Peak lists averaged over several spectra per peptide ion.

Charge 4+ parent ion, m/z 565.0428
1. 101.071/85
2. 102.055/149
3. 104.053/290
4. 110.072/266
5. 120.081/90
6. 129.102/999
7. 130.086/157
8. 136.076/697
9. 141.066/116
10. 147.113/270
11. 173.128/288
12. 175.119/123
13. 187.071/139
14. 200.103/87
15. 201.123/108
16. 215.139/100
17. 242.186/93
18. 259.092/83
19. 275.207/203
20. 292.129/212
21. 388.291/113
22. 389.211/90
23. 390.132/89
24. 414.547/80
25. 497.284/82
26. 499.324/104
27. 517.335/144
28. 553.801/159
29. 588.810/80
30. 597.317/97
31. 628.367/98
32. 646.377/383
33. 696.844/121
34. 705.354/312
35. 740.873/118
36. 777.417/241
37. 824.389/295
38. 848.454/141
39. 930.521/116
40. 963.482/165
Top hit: KSIGLIHQDNSTDAMEEIKK (0.99)
Modifications: none
Formula: C95H161N27O34S
Intensity explained: 73%
Cleavages seen: 11 of 19
Protein's organism: Escherichia coli
Fragment annotation:
1. 101.071/85 <imm. Q>
2. 102.055/149 <imm. E>
3. 104.053/290 <imm. M>
4. 110.072/266 <imm. H>
5. 120.081/90 <n/a>
6. 129.102/999 <y1-H2O>
7. 130.086/157 <y1-NH3>
8. 136.076/697 <n/a>
9. 141.066/116 <n/a>
10. 147.113/270 <y1>
11. 173.128/288 <internal SI-CO>
12. 175.119/123 <n/a>
13. 187.071/139 <internal DA>
14. 200.103/87 <n/a>
15. 201.123/108 <internal SI>
16. 215.139/100 <n/a>
17. 242.186/93 <internal IK>
18. 259.092/83 <internal EE>
19. 275.207/203 <y2>
20. 292.129/212 <n/a>
21. 388.291/113 <y3>
22. 389.211/90 <y6++>
23. 390.132/89 <internal MEE>
24. 414.547/80 <n/a>
25. 497.284/82 <n/a>
26. 499.324/104 <b5>
27. 517.335/144 <y4>
28. 553.801/159 <b10++>
29. 588.810/80 <n/a>
30. 597.317/97 <b11++>
31. 628.367/98 <y5-H2O>
32. 646.377/383 <y5>
33. 696.844/121 <b13-NH3++>
34. 705.354/312 <b13++>
35. 740.873/118 <b14++>
36. 777.417/241 <y6>
37. 824.389/295 <n/a>
38. 848.454/141 <y7>
39. 930.521/116 <n/a>
40. 963.482/165 <y8>

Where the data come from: Sample species: Escherichia coli. Note that fragmentation was by HCD.